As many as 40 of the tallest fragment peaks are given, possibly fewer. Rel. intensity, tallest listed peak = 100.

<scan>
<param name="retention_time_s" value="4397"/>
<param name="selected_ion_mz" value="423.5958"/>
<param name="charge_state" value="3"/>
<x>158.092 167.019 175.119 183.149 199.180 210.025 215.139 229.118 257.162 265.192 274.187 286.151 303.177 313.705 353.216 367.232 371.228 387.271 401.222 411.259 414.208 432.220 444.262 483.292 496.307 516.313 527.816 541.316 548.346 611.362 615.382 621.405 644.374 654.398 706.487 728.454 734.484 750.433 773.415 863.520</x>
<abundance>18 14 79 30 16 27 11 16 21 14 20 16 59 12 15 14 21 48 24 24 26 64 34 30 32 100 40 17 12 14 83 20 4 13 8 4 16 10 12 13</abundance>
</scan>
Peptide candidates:
1. AKLMPIVELVR [leaning, 75%]
Ions assigned: y(4) (516.313), y(5) (615.382), y(1) (175.119), y(3) (387.271), b(4) (444.262), y(2)-NH3 (257.162), y(2) (274.187), y(1)-NH3 (158.092), b(5) (541.316), internal-VE (229.118), b(6) (654.398)

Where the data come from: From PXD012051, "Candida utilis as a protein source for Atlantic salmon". Source organism: Salmo salar. The sample: material: blood plasma. The protease used was trypsin. Acquisition instrument: Q Exactive.